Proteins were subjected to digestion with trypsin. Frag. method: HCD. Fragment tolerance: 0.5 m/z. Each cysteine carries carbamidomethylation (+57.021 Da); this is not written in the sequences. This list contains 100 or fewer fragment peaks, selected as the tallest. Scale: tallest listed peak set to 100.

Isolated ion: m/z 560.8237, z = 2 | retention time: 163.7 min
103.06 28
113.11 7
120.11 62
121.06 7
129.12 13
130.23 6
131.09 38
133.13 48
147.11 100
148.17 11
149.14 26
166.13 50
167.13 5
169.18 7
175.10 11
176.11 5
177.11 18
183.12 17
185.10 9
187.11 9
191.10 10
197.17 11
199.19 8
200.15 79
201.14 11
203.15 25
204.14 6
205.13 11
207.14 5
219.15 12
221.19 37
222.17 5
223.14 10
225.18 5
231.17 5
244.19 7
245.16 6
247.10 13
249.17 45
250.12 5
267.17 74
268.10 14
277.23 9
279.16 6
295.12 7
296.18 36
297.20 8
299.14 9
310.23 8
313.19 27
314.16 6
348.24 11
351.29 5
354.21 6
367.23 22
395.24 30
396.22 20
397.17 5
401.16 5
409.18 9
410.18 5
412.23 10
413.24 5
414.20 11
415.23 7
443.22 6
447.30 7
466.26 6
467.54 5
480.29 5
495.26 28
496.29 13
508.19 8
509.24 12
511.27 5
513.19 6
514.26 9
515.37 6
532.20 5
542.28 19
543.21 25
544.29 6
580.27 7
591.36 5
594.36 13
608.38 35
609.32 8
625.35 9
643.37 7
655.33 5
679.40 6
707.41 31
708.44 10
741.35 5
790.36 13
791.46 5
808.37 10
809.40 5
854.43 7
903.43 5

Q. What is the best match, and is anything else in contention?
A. AQLPVVVFTF 99%

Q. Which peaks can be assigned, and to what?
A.
F immonium 120.11
y1 166.13
b2-NH3 183.12
b2 200.15
y2 267.17
b3-H2O 295.12
b3-NH3 296.18
b3 313.19
y3 414.20
y4-H2O 495.26
b5 509.24
y4 513.19
b6-NH3 591.36
y5-H2O 594.36
b6 608.38
b6 iso1 609.32
b7 707.41
b7 iso1 708.44
y7 808.37
y7 iso1 809.40